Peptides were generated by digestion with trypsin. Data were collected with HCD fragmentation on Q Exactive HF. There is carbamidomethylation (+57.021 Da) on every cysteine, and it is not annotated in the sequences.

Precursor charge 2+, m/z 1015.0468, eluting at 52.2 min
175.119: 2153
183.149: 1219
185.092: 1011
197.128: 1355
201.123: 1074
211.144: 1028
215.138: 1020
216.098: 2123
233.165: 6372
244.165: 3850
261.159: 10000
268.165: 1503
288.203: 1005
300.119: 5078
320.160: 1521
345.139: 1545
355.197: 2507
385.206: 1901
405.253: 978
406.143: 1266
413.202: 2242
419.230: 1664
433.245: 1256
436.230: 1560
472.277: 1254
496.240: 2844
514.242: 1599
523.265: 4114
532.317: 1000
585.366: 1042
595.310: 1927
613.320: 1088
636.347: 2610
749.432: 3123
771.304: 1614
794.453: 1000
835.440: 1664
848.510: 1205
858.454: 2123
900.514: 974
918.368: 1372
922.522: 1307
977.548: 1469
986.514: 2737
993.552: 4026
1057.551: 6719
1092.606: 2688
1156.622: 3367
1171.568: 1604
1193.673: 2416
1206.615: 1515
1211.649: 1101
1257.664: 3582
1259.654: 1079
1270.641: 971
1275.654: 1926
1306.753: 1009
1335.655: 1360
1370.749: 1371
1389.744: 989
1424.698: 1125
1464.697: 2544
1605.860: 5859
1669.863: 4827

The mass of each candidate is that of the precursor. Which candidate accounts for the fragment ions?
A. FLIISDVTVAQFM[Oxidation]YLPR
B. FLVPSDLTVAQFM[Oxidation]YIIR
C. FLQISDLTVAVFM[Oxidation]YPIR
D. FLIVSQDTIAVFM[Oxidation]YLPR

The answer is FLVPSDLTVAQFM[Oxidation]YIIR, option B.

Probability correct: 99%
Assignments: 175.119 -> y1, 288.203 -> y2, 858.454 -> y6, 986.514 -> y7, 1057.551 -> y8, 1156.622 -> y9, 1257.664 -> y10, 1370.749 -> y11, 1669.863 -> y14, 835.440 -> y14(2+), 261.159 -> b2, 794.453 -> y6-CH4SO, 993.552 -> y8-CH4SO, 1193.673 -> y10-CH4SO, 1306.753 -> y11-CH4SO, 1605.860 -> y14-CH4SO, 233.165 -> a2, 300.119 -> internal PSD, 413.202 -> internal PSDL, 613.320 -> internal PSDLTV